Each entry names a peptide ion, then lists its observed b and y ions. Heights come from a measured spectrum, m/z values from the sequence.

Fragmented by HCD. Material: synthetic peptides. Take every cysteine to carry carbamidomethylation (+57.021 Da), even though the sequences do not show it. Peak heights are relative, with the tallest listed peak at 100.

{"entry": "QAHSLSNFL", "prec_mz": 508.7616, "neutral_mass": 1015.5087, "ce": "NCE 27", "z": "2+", "ions": [[885.421, 39, "b8"], [738.353, 100, "b7"], [624.310, 14, "b6"], [537.278, 12, "b5"], [443.214, 12, "b8(2+)"], [424.194, 4, "b4"], [369.680, 15, "b7(2+)"], [337.162, 5, "b3"], [312.659, 2, "b6(2+)"], [279.170, 36, "y2"], [200.103, 1, "b2"], [132.102, 39, "y1"]]}

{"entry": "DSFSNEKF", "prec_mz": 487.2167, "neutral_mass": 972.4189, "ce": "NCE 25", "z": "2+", "ions": [[858.399, 3, "y7"], [808.347, 3, "b7"], [771.367, 72, "y6"], [680.252, 6, "b6"], [624.299, 100, "y5"], [551.210, 1, "b5"], [537.267, 21, "y4"], [437.167, 5, "b4"], [429.703, 7, "y7(2+)"], [423.224, 7, "y3"], [404.677, 1, "b7(2+)"], [386.187, 50, "y6(2+)"], [350.135, 5, "b3"], [312.653, 1, "y5(2+)"], [294.181, 16, "y2"], [203.066, 42, "b2"], [166.086, 30, "y1"]]}

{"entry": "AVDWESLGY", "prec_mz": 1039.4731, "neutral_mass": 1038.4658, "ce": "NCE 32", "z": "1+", "ions": [[688.294, 26, "b6"], [601.262, 42, "b5"], [472.219, 39, "b4"], [286.140, 100, "b3"], [239.103, 16, "y2"], [182.081, 21, "y1"], [171.113, 28, "b2"]]}

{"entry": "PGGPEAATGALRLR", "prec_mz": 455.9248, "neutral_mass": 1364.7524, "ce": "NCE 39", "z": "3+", "ions": [[928.569, 10, "y9"], [857.532, 13, "y8"], [786.494, 15, "y7"], [685.447, 11, "y6"], [634.857, 100, "y13(2+)"], [606.346, 39, "y12(2+)"], [596.328, 4, "b13(2+)"], [577.836, 25, "y11(2+)"], [529.309, 27, "y10(2+)"], [509.235, 4, "b6"], [464.788, 47, "y9(2+)"], [438.198, 5, "b5"], [429.269, 15, "y8(2+)"], [393.751, 10, "y7(2+)"], [343.227, 4, "y6(2+)"], [288.203, 11, "y2"], [212.103, 40, "b3"], [175.119, 58, "y1"], [155.081, 60, "b2"]]}

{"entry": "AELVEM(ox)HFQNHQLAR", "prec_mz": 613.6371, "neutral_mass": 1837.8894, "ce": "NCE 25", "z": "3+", "ions": [[884.433, 5, "y14(2+)"], [866.459, 41, "y7"], [819.912, 100, "y13(2+)"], [763.370, 70, "y12(2+)"], [738.401, 14, "y6"], [713.836, 69, "y11(2+)"], [649.315, 29, "y10(2+)"], [575.797, 23, "y9(2+)"], [542.282, 86, "b5"], [487.299, 7, "y4"], [433.733, 53, "y7(2+)"], [314.171, 37, "b3"], [201.087, 69, "b2"], [175.119, 12, "y1"]]}

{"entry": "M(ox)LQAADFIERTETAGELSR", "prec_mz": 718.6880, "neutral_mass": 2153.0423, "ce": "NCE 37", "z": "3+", "ions": [[1119.575, 4, "y10"], [1004.011, 14, "y18(2+)"], [963.474, 18, "y9"], [947.469, 57, "y17(2+)"], [883.439, 85, "y16(2+)"], [862.427, 11, "y8"], [847.921, 46, "y15(2+)"], [812.402, 32, "y14(2+)"], [754.889, 100, "y13(2+)"], [733.384, 26, "y7"], [681.355, 15, "y12(2+)"], [632.336, 12, "y6"], [624.813, 12, "y11(2+)"], [561.299, 13, "y5"], [560.291, 22, "y10(2+)"], [389.185, 20, "b3"], [375.235, 21, "y3"], [262.151, 6, "y2"], [261.127, 20, "b2"], [175.119, 47, "y1"]]}

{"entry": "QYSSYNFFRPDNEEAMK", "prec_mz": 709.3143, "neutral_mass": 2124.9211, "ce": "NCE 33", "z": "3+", "ions": [[1236.568, 5, "y10"], [1089.499, 2, "y9"], [999.439, 11, "y16(2+)"], [933.398, 25, "y8"], [917.907, 91, "y15(2+)"], [874.391, 37, "y14(2+)"], [836.345, 4, "y7"], [830.875, 44, "y13(2+)"], [824.855, 2, "b13(2+)"], [749.343, 69, "y12(2+)"], [721.319, 17, "y6"], [703.312, 100, "b11(2+)"], [692.322, 41, "y11(2+)"], [618.788, 24, "y10(2+)"], [607.276, 15, "y5"], [545.253, 13, "y9(2+)"], [478.233, 12, "y4"], [467.203, 3, "y8(2+)"], [379.161, 4, "b3"], [349.190, 33, "y3"], [292.129, 12, "b2"], [278.153, 50, "y2"], [147.113, 75, "y1"]]}

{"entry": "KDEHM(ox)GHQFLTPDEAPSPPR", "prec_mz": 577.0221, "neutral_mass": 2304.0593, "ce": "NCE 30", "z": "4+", "ions": [[1340.605, 3, "b11"], [1239.557, 3, "b10"], [965.469, 1, "y9"], [876.886, 10, "b15(2+)"], [841.367, 28, "b14(2+)"], [776.846, 21, "b13(2+)"], [753.389, 3, "y7"], [727.867, 1, "y13(2+)"], [670.806, 29, "b11(2+)"], [624.346, 5, "y6"], [620.282, 12, "b10(2+)"], [563.740, 7, "b9(2+)"], [553.309, 100, "y5"], [510.231, 1, "b4"], [490.206, 3, "b8(2+)"], [483.238, 1, "y9(2+)"], [456.257, 20, "y4"], [447.540, 1, "b11(3+)"], [369.224, 33, "y3"], [312.677, 4, "y6(2+)"], [277.158, 63, "y5(2+)"], [272.172, 3, "y2"], [244.129, 1, "b2"], [185.116, 3, "y3(2+)"], [175.119, 5, "y1"]]}

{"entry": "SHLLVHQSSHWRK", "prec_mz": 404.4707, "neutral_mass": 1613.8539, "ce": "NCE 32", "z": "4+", "ions": [[928.475, 28, "y7"], [800.416, 40, "y6"], [713.384, 13, "y5"], [639.347, 11, "y10(2+)"], [626.352, 18, "y4"], [582.805, 23, "y9(2+)"], [550.335, 19, "b5"], [533.271, 71, "y8(2+)"], [489.293, 68, "y3"], [464.741, 17, "y7(2+)"], [464.262, 12, "y11(3+)"], [451.746, 8, "b8(2+)"], [451.266, 36, "b4"], [426.567, 7, "y10(3+)"], [408.230, 9, "b7(2+)"], [400.712, 22, "y6(2+)"], [388.872, 9, "y9(3+)"], [357.196, 10, "y5(2+)"], [355.849, 39, "y8(3+)"], [338.182, 67, "b3"], [313.680, 13, "y4(2+)"], [303.214, 20, "y2"], [225.098, 100, "b2"], [147.113, 20, "y1"]]}

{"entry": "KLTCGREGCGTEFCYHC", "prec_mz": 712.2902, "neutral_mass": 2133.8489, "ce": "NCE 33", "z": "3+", "ions": [[1073.381, 6, "y8"], [1003.884, 43, "y16(2+)"], [947.342, 77, "y15(2+)"], [910.382, 5, "b15(2+)"], [896.818, 16, "y14(2+)"], [828.850, 17, "b14(2+)"], [816.803, 12, "y13(2+)"], [786.270, 15, "y5"], [748.835, 13, "b13(2+)"], [675.300, 22, "b12(2+)"], [639.201, 16, "y4"], [479.171, 20, "y3"], [316.107, 100, "y2"], [242.186, 14, "b2"], [179.048, 53, "y1"]]}

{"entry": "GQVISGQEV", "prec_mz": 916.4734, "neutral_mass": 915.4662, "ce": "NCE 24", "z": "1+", "ions": [[799.394, 100, "b8"], [731.393, 24, "y7"], [670.352, 62, "b7"], [632.325, 58, "y6"], [542.293, 13, "b6"], [519.241, 88, "y5"], [485.272, 41, "b5"], [432.209, 9, "y4"], [398.240, 34, "b4"], [375.187, 14, "y3"], [285.156, 51, "b3"], [247.129, 4, "y2"], [186.087, 11, "b2"]]}

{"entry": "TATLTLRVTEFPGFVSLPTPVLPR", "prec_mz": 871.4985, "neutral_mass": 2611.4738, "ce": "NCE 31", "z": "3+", "ions": [[1387.758, 6, "b13"], [1233.684, 35, "b11"], [1086.615, 17, "b10"], [1078.662, 6, "y10"], [979.594, 27, "y9"], [957.573, 5, "b9"], [892.561, 7, "y8"], [860.967, 2, "b16(2+)"], [817.451, 4, "b15(2+)"], [779.477, 100, "y7"], [767.917, 6, "b14(2+)"], [694.383, 7, "b13(2+)"], [690.406, 2, "y13(2+)"], [682.425, 3, "y6"], [581.377, 10, "y5"], [543.811, 2, "b10(2+)"], [390.242, 5, "y7(2+)"], [385.256, 2, "y3"], [291.192, 6, "y5(2+)"], [272.172, 3, "y2"], [175.119, 5, "y1"], [173.092, 1, "b2"]]}

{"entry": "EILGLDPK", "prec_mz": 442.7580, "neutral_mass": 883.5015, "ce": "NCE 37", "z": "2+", "ions": [[755.466, 1, "y7"], [642.382, 9, "y6"], [529.298, 17, "y5"], [472.277, 1, "y4"], [413.239, 1, "b4"], [359.193, 4, "y3"], [244.166, 100, "y2"], [243.134, 5, "b2"], [147.113, 10, "y1"]]}